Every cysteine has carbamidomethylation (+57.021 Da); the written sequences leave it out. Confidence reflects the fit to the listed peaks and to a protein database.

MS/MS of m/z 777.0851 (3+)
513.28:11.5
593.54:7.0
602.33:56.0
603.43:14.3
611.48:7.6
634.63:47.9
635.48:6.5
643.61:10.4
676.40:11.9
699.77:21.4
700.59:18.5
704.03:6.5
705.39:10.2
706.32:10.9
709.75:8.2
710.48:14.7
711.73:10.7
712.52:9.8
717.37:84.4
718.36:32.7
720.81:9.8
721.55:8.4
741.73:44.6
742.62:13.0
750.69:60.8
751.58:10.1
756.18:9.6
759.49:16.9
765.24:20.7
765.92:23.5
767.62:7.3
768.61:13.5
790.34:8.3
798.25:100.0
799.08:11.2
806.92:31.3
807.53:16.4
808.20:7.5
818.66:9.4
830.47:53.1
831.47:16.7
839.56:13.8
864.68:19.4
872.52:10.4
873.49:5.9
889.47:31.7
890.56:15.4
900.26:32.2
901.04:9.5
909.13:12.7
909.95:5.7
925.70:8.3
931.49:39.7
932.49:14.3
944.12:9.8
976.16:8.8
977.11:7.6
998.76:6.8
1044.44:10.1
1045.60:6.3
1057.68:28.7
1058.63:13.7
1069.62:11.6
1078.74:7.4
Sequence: ALSQLYNVPVTVLTIDPDQSR
Probability correct: 90%
Mods: none; Molecular formula: C103H169N27O34; Calculated monoisotopic mass: 2328.2325 Da; Intensity explained: 61%; Backbone bonds with an ion: 8 of 20; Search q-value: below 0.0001; Stretches of unproven order: A1-L5, N7-V8, P9-V12, P17-R21
Peak identities: 513.28 b5, 602.33 y5, 603.43 y5 M+1, 634.63 b12-H2O²⁺, 643.61 b12²⁺, 676.40 b6, 717.37 y6, 718.36 y6 M+1, 741.73 b14-H2O²⁺, 750.69 b14²⁺, 798.25 b15-H2O²⁺, 806.92 b15²⁺, 830.47 y7, 831.47 y7 M+1, 864.68 b16²⁺, 872.52 b8-NH3, 873.49 b8-NH3 M+1, 889.47 b8, 890.56 b8 M+1, 909.13 y16²⁺, 931.49 y8, 932.49 y8 M+1, 1044.44 y9, 1045.60 y9 M+1

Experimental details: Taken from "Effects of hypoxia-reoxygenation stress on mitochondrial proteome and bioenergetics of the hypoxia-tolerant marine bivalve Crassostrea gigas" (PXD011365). Source species: Magallana gigas. The sample: material: gill mitochondria; extract: phosphoprotein-enriched mitochondrial proteins. Proteolysis: trypsin. Fragment masses are of low resolution, good to about 0.5 m/z.